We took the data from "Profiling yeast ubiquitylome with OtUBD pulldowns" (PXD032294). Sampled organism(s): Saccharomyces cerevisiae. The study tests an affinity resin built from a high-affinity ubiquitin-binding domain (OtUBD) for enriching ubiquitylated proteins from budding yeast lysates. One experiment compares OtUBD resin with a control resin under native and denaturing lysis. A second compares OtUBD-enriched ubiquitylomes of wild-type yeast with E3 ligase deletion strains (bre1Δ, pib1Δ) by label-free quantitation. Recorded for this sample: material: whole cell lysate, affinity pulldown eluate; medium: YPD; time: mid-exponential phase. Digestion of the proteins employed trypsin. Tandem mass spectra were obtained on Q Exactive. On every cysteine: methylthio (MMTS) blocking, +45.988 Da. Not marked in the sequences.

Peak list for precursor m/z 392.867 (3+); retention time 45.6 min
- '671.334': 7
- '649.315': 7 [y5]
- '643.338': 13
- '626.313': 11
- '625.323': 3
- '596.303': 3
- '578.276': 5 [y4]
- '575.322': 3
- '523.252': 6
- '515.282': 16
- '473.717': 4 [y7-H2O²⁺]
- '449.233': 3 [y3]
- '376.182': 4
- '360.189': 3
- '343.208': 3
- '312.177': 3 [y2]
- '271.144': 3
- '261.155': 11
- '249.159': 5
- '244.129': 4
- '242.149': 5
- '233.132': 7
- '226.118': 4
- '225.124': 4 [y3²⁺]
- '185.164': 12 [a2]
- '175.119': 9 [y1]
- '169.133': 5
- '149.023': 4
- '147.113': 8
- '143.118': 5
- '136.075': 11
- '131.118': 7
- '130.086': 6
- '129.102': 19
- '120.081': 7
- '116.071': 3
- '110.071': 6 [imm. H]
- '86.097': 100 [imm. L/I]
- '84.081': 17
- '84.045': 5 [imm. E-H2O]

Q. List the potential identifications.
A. VIEWAEHHR [0.98]